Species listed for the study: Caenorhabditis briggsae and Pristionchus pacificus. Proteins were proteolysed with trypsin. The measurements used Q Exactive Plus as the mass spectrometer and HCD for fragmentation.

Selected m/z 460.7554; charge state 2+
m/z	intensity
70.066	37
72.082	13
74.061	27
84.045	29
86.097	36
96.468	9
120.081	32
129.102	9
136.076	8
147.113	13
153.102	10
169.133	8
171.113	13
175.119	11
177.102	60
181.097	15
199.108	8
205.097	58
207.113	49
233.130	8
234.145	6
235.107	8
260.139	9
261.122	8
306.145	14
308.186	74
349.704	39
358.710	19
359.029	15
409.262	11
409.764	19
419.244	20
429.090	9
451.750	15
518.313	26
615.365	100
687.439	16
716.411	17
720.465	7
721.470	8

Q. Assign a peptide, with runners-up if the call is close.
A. GFTPVMLR, almost certain

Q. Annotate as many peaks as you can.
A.
ion	m/z
Imm-P	70.066
Imm-V	72.082
Imm-T	74.061
Imm-L/I	86.097
Imm-F	120.081
internal TP-CO	171.113
y1	175.119
a2	177.102
internal TP-H2O	181.097
internal TP	199.108
b2	205.097
b3	306.145
y5 2+	308.186
y6-H2O 2+	349.704
y6 2+	358.710
y3	419.244
parent-H2O 2+	451.750
y4	518.313
y5	615.365
y6	716.411

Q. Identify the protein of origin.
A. Mitochondrial carrier protein (WBGene00281225, A0A2A6BHE0, Pristionchus pacificus), residues 274 to 281 (shared; other genes: 1).